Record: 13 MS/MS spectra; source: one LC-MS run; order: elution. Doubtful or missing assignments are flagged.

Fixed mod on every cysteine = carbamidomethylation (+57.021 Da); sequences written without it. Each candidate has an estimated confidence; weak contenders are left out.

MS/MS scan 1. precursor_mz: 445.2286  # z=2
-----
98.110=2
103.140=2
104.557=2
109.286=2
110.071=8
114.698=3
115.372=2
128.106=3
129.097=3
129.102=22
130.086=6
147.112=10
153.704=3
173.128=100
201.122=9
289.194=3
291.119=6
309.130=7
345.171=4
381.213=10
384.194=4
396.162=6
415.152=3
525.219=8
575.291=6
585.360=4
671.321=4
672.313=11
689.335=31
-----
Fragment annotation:
147.112	y1+ +K
381.213	y3+ +SF
575.291	y5+ +GH
689.335	y6+ +N
345.171	y6++
201.122	b2+ +SL
129.102	y1-H2O+
130.086	y1-NH3+
671.321	y6-H2O+
672.313	y6-NH3+
173.128	a2+
309.130	int. NGH
396.162	int. NGHS
110.071	imm(H)
Interpretation: SLNGHSFK - 75% or anything else - 25%

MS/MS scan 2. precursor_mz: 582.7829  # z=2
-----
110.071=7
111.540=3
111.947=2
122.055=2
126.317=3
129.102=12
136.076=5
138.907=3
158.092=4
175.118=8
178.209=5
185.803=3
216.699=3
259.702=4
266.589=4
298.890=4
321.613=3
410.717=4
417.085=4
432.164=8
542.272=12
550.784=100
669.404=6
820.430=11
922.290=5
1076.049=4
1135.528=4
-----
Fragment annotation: no assignments
Interpretation: unknown

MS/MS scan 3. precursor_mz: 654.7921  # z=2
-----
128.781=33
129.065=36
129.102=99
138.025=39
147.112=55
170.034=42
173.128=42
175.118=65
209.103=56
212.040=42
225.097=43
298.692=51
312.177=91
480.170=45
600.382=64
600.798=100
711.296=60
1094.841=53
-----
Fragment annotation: no assignments
Interpretation: none found

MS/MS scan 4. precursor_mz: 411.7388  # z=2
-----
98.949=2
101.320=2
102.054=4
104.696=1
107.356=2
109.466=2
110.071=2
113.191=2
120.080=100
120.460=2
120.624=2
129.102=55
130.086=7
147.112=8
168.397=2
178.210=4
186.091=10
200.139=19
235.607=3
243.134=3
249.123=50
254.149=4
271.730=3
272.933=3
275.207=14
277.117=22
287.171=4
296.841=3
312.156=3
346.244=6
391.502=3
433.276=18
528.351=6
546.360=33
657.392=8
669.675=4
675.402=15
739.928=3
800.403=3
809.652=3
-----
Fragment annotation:
147.112	y1+ +K
275.207	y2+ +K
346.244	y3+ +A
433.276	y4+ +S
546.360	y5+ +L
675.402	y6+ +E
277.117	b2+ +FE
129.102	y1-H2O+
130.086	y1-NH3+
528.351	y5-H2O+
657.392	y6-H2O+
249.123	a2+
200.139	int. AK
243.134	int. EL
287.171	int. SAK
102.054	imm(E)
120.080	imm(F)
Interpretation: FELSAKK - 99%
Molecular formula: C38H63N9O11

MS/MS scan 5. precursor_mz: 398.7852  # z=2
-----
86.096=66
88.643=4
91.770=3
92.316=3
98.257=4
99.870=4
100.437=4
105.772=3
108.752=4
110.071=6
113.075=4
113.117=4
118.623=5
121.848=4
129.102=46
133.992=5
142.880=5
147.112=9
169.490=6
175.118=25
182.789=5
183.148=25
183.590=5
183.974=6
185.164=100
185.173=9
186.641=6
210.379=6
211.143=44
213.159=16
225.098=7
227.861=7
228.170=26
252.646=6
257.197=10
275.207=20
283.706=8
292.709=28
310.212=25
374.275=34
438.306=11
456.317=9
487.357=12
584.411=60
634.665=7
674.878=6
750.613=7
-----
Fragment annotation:
147.112	y1+ +K
275.207	y2+ +K
374.275	y3+ +V
487.357	y4+ +I
584.411	y5+ +P
292.709	y5++
213.159	b2+ +IV
310.212	b3+ +P
129.102	y1-H2O+
257.197	y2-H2O+
185.164	a2+
183.148	int. PI-CO
211.143	int. PI
228.170	int. VK
438.306	int. PIVK
86.096	imm(L/I)
Interpretation: IVPIVKK - 75% or anything else - 25%

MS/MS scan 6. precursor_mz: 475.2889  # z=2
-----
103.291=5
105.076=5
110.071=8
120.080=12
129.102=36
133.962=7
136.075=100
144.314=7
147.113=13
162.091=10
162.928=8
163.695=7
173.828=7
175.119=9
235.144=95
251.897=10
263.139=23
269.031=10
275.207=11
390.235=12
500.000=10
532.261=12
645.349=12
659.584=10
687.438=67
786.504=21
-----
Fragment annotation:
147.113	y1+ +K
275.207	y2+ +K
390.235	y3+ +D
687.438	y6+ +ALL
786.504	y7+ +V
263.139	b2+ +YV
129.102	y1-H2O+
235.144	a2+
136.075	imm(Y)
Interpretation: YVALLDKK - 90%
Molecular formula: C45H76N10O12

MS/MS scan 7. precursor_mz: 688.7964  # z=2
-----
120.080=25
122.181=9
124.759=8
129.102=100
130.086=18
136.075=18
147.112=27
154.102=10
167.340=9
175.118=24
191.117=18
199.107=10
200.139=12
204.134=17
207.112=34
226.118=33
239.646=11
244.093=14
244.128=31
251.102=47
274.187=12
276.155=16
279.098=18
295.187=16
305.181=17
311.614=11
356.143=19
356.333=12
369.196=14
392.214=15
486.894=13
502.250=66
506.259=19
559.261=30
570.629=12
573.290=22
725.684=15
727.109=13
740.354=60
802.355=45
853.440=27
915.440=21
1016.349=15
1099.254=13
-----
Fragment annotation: no assignments
Interpretation: none found
Seems to contain ions of: DYDKISFNSTGK/2 at m/z 687.83, with y1+ 147.112, y2+ 204.134, b2+ 279.098, y3+ 305.181, y4+ 392.214, y5+ 506.259, y7+ 740.354, y8+ 853.440

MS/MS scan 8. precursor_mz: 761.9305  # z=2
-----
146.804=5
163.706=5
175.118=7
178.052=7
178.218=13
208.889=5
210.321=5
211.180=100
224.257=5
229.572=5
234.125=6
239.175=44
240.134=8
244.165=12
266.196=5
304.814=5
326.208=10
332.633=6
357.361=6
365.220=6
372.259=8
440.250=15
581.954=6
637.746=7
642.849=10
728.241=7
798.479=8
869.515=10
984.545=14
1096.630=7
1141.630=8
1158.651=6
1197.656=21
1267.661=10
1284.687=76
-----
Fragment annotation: no assignments
Interpretation: no peptide assigned

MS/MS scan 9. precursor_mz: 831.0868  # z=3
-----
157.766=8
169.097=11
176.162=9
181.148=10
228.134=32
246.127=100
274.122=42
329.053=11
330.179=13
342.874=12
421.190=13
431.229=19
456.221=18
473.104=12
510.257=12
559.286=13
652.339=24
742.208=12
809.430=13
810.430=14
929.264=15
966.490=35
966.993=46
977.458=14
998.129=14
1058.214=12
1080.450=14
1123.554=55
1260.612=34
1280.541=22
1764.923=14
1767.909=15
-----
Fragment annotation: no assignments
Interpretation: no reliable match

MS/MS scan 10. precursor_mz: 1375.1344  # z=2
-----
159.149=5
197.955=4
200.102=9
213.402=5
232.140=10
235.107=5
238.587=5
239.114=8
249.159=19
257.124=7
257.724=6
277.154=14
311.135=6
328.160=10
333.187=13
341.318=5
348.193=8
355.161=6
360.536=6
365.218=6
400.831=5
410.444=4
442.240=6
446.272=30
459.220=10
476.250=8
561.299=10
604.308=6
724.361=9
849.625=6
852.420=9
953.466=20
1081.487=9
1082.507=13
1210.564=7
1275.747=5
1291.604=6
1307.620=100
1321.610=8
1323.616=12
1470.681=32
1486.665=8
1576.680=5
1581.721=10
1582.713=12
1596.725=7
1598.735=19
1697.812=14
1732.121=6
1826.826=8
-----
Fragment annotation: no assignments
Interpretation: none found

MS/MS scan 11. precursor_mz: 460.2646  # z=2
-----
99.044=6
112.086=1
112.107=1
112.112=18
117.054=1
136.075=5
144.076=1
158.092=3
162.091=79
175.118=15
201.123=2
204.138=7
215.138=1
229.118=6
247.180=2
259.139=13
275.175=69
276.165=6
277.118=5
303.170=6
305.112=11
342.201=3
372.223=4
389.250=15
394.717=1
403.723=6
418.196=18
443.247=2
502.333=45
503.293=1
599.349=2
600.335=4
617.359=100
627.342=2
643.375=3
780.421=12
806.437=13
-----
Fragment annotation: no assignments
Interpretation: unknown

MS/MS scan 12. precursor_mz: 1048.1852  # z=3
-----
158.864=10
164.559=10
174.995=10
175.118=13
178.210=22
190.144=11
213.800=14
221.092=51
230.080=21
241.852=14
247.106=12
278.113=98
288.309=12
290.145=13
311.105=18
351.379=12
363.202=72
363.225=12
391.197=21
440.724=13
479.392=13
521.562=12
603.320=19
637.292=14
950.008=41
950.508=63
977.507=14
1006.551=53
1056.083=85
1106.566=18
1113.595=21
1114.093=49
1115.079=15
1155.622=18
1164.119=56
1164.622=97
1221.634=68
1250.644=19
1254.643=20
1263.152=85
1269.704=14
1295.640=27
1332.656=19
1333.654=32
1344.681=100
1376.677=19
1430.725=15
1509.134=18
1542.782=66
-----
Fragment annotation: no assignments
Interpretation: no peptide assigned

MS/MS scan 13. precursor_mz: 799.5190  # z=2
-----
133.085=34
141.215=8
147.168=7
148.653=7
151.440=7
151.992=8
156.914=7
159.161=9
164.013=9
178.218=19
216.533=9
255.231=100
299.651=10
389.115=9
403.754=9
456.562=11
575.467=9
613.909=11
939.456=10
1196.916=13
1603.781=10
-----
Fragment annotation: no assignments
Interpretation: no peptide assigned

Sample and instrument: The sample is from Flavobacterium johnsoniae UW101. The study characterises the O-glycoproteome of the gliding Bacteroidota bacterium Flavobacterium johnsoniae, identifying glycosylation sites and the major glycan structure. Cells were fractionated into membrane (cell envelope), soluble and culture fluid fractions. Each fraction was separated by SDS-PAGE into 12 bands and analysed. Sample details: strain: UW101; extract: SDS-PAGE gel bands, trypsin digest. Proteolytic enzyme: trypsin. Instrument = Orbitrap Fusion Lumos.